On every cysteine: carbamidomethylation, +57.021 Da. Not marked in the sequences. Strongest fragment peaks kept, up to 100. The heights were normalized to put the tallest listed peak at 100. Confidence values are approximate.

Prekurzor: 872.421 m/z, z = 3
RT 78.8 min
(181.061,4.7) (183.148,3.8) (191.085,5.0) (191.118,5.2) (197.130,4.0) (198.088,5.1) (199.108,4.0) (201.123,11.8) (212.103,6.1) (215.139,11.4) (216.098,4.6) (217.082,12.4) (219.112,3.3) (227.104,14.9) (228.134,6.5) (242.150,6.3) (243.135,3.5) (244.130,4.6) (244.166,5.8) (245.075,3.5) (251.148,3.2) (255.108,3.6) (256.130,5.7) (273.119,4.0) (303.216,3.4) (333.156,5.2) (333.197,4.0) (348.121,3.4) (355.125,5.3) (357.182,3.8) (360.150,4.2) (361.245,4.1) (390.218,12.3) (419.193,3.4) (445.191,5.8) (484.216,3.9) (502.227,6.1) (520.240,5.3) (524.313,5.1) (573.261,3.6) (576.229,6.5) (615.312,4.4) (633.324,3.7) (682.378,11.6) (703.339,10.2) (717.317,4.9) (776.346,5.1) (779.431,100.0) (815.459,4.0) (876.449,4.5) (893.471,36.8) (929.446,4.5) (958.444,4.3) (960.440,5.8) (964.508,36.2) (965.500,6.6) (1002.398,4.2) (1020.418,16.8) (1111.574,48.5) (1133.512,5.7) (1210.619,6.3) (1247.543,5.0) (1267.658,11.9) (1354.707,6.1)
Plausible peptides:
* TDSSGQSLEDLQSGVFANPGTYTLK (confidence 99%)
Molecular formula: C112H175N29O43 | Monoisotopic mass: 2614.2399 Da | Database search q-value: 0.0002 | Protein's organism: Dreissena polymorpha | Order not shown by the fragments: T1-D2, S3-Q6, S7-L8, E9-D10, G14-V15, G20-T21, T23-K25
Peak identities:
191.118  int FA-CO
197.130  int TL-H2O
198.088  int QS-H2O
201.123  int SL
212.103  int NP
215.139  int TL
216.098  int QS
217.082  b(2)
219.112  int FA
242.150  int LQ
243.135  int LE
244.130  int SGV
255.108  int SGQ-H2O
256.130  int PGT
273.119  int SGQ
333.156  int FAN
360.150  int SSGQ
361.245  y(3)
390.218  y(7)++
419.193  int PGTY
445.191  int SLED
520.240  int PGTYT
524.313  y(4)
576.229  b(6)
633.324  int PGTYTL
682.378  y(6)
776.346  b(8)
779.431  y(7)
876.449  y(8)-NH3
893.471  y(8)
964.508  y(9)
1002.398  b(10)-H2O
1020.418  b(10)
1111.574  y(10)
1133.512  b(11)
1267.658  y(12)
1354.707  y(13)

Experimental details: The sample analysed here came from Dreissena polymorpha. Cleavage enzyme: trypsin. Instrument of acquisition: Q Exactive HF.